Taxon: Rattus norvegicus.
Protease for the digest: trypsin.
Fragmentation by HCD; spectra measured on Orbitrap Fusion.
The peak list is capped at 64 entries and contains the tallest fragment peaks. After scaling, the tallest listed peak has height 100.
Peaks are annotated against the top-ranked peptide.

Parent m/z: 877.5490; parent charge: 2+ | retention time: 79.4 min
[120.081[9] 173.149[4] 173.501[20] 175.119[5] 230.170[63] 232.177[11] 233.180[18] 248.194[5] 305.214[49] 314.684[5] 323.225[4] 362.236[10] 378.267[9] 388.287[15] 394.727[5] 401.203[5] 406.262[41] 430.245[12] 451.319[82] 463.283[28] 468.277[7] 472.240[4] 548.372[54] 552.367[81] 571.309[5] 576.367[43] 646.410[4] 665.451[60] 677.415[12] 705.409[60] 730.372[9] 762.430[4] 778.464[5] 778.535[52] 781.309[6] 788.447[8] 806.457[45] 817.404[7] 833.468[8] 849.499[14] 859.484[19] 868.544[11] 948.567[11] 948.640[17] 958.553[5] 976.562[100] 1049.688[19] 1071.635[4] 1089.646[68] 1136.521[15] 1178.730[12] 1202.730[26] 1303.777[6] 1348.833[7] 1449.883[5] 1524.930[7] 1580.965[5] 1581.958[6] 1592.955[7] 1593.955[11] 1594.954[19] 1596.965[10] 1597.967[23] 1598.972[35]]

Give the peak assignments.
intact tag at 305.214, a1 at 378.267, internal GLET at 401.203, b1 at 406.262, y1 at 451.319, b2 at 463.283, a3 at 548.372, y2 at 552.367, b3 at 576.367, y9++ at 646.410, y3 at 665.451, a4 at 677.415, b4 at 705.409, a5 at 778.464, y4 at 778.535, b5-H2O at 788.447, b5 at 806.457, b6-H2O at 859.484, prec-H2O++ at 868.544, a7 at 948.567, y6 at 948.640, b7-H2O at 958.553, b7 at 976.562, y7 at 1049.688, b8-H2O at 1071.635, b8 at 1089.646, y8 at 1178.730, b9 at 1202.730, b10 at 1303.777, y10 at 1348.833

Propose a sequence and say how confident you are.
[TMTpro]-TGLETAVLLTK[TMTpro]
Confidence: 99%
Other candidates: none found

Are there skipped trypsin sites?
Zero missed sites.

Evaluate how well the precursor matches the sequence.
Theoretical m/z = 877.5496, thus error = -0.7 ppm.

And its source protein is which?
Glycerophosphodiester phosphodiesterase domain containing 2 (Predicted), isoform CRA_a (Gdpd2, A6IQ87), residues 521 to 531.

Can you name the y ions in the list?
y1, y2, y3, y4, y6, y7, y8, y9 and y10.